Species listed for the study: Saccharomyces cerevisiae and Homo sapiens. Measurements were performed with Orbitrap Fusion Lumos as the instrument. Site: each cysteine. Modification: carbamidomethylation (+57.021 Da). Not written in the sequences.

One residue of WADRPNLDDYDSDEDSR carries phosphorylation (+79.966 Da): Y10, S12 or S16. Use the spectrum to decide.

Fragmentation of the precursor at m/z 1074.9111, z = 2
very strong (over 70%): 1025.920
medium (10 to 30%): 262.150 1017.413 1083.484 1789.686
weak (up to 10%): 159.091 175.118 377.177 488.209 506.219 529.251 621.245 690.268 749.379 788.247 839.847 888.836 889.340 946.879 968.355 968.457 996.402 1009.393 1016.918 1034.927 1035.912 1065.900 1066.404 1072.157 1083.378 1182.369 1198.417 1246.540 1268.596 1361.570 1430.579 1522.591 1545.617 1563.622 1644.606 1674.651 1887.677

The position is S12, as in WADRPNLDDYDS(+79.97)DEDSR. What is seen for y6 at 788.247, b10 at 1246.540 and b11 at 1361.570 fits S12 and does not fit Y10. On the basis of y2 at 262.150, y4 at 506.219 and y5 at 621.245, the site that fits is S12, not S16.

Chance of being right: 0.99
Interpreted peaks: immonium W 159.091 | y1 175.118 | y2 262.150 | y3 377.177 | y4-H2O 488.209 | y4 506.219 | b4 529.251 | y5 621.245 | y6-H3PO4 690.268 | y6 788.247 | y14-H3PO4++ 839.847 | y14++ 888.836 | y14++ 13C 889.340 | y8-H3PO4 968.355 | b8 968.457 | precursor-H3PO4++ 1025.920 | precursor-H2O++ 1065.900 | precursor-NH3++ 1066.404 | y9-H3PO4 1083.378 | b9 1083.484 | y10-H3PO4 1198.417 | b10 1246.540 | b11 1361.570 | y13-H3PO4 1522.591 | b13-H3PO4 1545.617 | b14-H3PO4 1674.651 | b15-H3PO4 1789.686 | b15 1887.677